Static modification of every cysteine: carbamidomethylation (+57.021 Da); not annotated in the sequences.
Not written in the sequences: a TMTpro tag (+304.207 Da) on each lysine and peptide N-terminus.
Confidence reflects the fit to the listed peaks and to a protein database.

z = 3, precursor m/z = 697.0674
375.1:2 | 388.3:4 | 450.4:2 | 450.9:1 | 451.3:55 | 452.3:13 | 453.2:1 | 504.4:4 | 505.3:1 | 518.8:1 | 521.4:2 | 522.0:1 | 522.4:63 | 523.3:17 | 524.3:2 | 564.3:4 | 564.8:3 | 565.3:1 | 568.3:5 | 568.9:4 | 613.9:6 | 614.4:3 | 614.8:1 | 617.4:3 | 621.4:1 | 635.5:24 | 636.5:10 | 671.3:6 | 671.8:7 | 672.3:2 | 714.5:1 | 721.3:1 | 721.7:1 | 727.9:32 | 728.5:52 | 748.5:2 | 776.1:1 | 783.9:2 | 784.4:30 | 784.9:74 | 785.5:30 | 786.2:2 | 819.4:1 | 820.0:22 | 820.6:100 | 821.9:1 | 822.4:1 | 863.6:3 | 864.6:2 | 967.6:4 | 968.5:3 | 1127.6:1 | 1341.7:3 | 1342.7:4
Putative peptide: DSTLVFCVDILAK
Confidence: near certain
Modified residues: only the fixed ones | Chemical formula: C82[13C]14H159N17[15N]4O27S | Theoretical neutral mass: 2088.1786 Da | Intensity explained: 50% | Backbone bonds with an ion: 7 of 12 | From protein: peptidylprolyl isomerase (KY5_1441c, A0A291Q428) | Taxon: Streptomyces formicae | Observed mass: 2088.180 Da | Residues the ladder does not order: D1-F6
Ions assigned:
y1	451.3
y2	522.4
y3	635.5
y4	748.5
y5	863.6
b6	967.6
b7	1127.6
b7++	564.3
b8++	613.9
b9	1341.7
b9++	671.8
b10++	727.9
b11++	784.4
b12++	820.0
y2-H2O	504.4
y3-H2O	617.4
y1 iso1	452.3
y2-H2O iso1	505.3
y2 iso1	523.3
y3 iso1	636.5
y5 iso1	864.6
b6 iso1	968.5

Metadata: The biological source of the sample is Streptomyces formicae. Conditions of this sample: material: whole-cell biomass; medium: SFM agar; time: 5 days growth. Digestion enzyme: trypsin. These are CID spectra acquired on Orbitrap Eclipse. Fragment m/z values are accurate only to about 0.5.